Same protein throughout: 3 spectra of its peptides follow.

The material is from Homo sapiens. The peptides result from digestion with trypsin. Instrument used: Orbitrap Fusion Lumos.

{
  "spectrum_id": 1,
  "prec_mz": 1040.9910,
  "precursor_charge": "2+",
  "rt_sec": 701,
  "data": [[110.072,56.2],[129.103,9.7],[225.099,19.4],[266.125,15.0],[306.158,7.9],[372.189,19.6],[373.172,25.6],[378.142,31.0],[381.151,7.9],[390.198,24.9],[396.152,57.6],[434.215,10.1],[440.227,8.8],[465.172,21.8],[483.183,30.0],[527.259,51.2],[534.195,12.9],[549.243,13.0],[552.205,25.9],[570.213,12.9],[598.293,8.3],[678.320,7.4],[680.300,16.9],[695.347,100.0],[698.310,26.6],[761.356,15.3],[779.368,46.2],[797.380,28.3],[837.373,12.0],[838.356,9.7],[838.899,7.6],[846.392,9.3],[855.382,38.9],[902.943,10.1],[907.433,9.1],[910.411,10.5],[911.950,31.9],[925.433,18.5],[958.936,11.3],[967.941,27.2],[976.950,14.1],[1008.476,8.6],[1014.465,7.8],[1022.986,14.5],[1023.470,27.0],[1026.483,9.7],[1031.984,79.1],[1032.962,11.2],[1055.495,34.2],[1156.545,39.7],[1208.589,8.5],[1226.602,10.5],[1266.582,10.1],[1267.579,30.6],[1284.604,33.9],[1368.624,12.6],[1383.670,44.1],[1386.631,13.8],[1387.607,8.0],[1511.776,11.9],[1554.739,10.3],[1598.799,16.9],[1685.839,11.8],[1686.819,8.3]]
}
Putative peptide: EEHSSKVQTSLC[+57.0215]PAHQDK, 99%
Explained peaks: 390.198 = y3, 527.259 = y4, 598.293 = y5, 695.347 = y6, 855.382 = y7, 1055.495 = y9, 1156.545 = y10, 1284.604 = y11, 1383.670 = y12, 1511.776 = y13, 1598.799 = y14, 1685.839 = y15, 911.950 = y16²⁺, 396.152 = b3, 483.183 = b4, 570.213 = b5, 698.310 = b6, 797.380 = b7, 925.433 = b8, 1026.483 = b9, 1226.602 = b11, 1386.631 = b12, 1554.739 = b14, 846.392 = b15²⁺, 967.941 = b17²⁺, 129.103 = y1-H2O, 372.189 = y3-H2O, 373.172 = y3-NH3, 678.320 = y6-NH3, 837.373 = y7-H2O, 838.356 = y7-NH3, 1266.582 = y11-H2O, 1267.579 = y11-NH3, 902.943 = y16-H2O²⁺, 378.142 = b3-H2O, 465.172 = b4-H2O, 552.205 = b5-H2O, 680.300 = b6-H2O, 779.368 = b7-H2O, 907.433 = b8-H2O, 1008.476 = b9-H2O, 1208.589 = b11-H2O, 1368.624 = b12-H2O, 958.936 = b17-H2O²⁺, 1031.984 = p-H2O²⁺, 225.099 = internal-HS, 266.125 = internal-HQ, 306.158 = internal-PAH, 381.151 = internal-HQD, 434.215 = internal-PAHQ, 440.227 = internal-HSSK, 549.243 = internal-PAHQD, 110.072 = imm. H

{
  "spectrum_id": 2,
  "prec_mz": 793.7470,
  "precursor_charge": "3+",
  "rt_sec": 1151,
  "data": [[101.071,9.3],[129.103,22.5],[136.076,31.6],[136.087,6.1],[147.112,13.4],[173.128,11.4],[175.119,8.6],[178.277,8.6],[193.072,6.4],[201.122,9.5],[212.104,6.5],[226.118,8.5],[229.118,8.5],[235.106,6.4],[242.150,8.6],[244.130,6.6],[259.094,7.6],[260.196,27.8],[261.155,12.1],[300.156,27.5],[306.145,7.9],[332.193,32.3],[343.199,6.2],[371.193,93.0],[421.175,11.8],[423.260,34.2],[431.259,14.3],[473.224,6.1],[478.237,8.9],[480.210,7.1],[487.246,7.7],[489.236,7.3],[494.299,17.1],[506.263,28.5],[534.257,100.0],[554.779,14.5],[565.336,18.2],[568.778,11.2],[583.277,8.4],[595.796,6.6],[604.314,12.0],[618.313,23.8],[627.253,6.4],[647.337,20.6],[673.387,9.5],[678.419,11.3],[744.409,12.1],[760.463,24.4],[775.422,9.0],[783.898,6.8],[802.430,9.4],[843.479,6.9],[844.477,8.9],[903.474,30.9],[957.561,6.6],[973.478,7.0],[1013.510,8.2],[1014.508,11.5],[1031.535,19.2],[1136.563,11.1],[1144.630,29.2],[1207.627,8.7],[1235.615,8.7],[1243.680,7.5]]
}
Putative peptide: GRKQGGSQSSYVLQTEELVANK, 99%
Explained peaks: 147.112 = y1, 261.155 = y2, 332.193 = y3, 431.259 = y4, 673.387 = y6, 802.430 = y7, 903.474 = y8, 1031.535 = y9, 1144.630 = y10, 1243.680 = y11, 973.478 = b10, 487.246 = b10²⁺, 1136.563 = b11, 568.778 = b11²⁺, 1235.615 = b12, 618.313 = b12²⁺, 129.103 = y1-H2O, 244.130 = y2-NH3, 1013.510 = y9-H2O, 1014.508 = y9-NH3, 478.237 = b10-H2O²⁺, 343.199 = internal-LQT, 473.224 = internal-TEEL, 101.071 = imm. Q, 136.076 = imm. Y

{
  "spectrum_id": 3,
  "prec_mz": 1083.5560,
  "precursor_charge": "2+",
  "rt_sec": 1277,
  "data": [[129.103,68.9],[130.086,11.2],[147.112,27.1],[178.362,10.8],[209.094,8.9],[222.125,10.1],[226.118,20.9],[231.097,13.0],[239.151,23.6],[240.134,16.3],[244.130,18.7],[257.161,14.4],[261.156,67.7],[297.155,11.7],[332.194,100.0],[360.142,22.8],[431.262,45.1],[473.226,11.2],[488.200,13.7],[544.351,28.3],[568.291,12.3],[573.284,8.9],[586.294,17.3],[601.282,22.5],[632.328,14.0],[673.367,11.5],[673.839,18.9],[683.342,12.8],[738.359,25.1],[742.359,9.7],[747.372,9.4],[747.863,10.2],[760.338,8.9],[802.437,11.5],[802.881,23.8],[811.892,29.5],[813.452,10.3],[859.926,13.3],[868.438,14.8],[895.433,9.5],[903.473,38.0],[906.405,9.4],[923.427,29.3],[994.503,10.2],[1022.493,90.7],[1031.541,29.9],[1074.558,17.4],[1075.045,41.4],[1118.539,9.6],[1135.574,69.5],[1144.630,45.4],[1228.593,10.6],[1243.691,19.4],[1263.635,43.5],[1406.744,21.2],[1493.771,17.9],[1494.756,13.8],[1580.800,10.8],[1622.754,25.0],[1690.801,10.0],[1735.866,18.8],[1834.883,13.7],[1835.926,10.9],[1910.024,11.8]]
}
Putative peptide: KQGGSQSSYVLQTEELVANK, 99%
Explained peaks: 147.112 = y1, 261.156 = y2, 332.194 = y3, 431.262 = y4, 544.351 = y5, 802.437 = y7, 903.473 = y8, 1031.541 = y9, 1144.630 = y10, 1243.691 = y11, 1406.744 = y12, 1493.771 = y13, 1580.800 = y14, 257.161 = b2, 586.294 = b6, 923.427 = b9, 1022.493 = b10, 1135.574 = b11, 568.291 = b11²⁺, 1263.635 = b12, 632.328 = b12²⁺, 747.372 = b14²⁺, 1622.754 = b15, 811.892 = b15²⁺, 1735.866 = b16, 868.438 = b16²⁺, 1834.883 = b17, 129.103 = y1-H2O, 130.086 = y1-NH3, 244.130 = y2-NH3, 1835.926 = y17-NH3, 239.151 = b2-H2O, 240.134 = b2-NH3, 297.155 = b3-NH3, 742.359 = b8-H2O, 906.405 = b9-NH3, 1118.539 = b11-NH3, 673.839 = b13-H2O²⁺, 738.359 = b14-H2O²⁺, 802.881 = b15-H2O²⁺, 859.926 = b16-NH3²⁺, 895.433 = a9, 994.503 = a10, 1074.558 = p-H2O²⁺, 1075.045 = p-NH3²⁺, 231.097 = internal-TE, 360.142 = internal-TEE, 473.226 = internal-TEEL, 488.200 = internal-QTEE

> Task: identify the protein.
Semenogelin-1 (SEMG1, P04279).

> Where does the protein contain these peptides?
GRKQGGSQSSYVLQTEELVANK (184-205), KQGGSQSSYVLQTEELVANK (186-205), EEHSSKVQTSLCPAHQDK (228-245).

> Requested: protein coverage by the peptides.
They cover 40 of 462 residues (9%).